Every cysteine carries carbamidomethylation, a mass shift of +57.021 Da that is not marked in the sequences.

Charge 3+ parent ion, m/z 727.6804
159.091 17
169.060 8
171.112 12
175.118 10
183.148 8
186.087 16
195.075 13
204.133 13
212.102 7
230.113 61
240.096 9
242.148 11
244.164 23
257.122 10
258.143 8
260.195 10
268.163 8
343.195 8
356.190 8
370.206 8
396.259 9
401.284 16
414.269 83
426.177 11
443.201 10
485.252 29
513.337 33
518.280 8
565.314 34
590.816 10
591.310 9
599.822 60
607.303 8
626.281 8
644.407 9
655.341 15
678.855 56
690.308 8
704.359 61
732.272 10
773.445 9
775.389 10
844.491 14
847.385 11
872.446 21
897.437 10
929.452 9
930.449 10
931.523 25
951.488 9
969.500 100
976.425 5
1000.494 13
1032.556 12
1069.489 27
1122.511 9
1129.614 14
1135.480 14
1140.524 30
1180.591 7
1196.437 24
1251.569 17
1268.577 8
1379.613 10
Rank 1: TQIQQWQQAGDNQHELEK
Certainty: 0.90
Mods: none | Mass error: -2.4 ppm | Backbone bonds with an ion: 8 of 17 | Source protein: Signal transducer and activator of transcription (MEDL_1427, A0A8S3PW93) | Protein's organism: Mytilus edulis
Fragment ions:
* 159.091 = W immonium
* 212.102 = b2-H2O
* 230.113 = b2
* 257.122 = QAG internal
* 258.143 = y2-H2O
* 343.195 = b3
* 370.206 = QIQ internal
* 443.201 = QQW internal
* 518.280 = y4
* 626.281 = y11-NH3++
* 655.341 = y5
* 690.308 = y12-NH3++
* 847.385 = y14-NH3++
* 897.437 = y7
* 1069.489 = y9
* 1122.511 = y10-H2O
* 1140.524 = y10
* 1251.569 = y11-NH3
* 1268.577 = y11
* 1379.613 = y12-NH3
Another precursor seems to contribute: AVGQEPPAPPSEFK (2+), giving b2 171.112, b4 356.190, y5 607.303, y6 704.359, y8 872.446, y9 969.500

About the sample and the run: The sample comes from Mytilus edulis. The sample: material: digestive gland mitochondria; extract: phosphoprotein enrichment; treatment: hypoxia-reoxygenation (10 min anoxia, 15 min reoxygenation). Enzyme: trypsin. Measured on Q Exactive.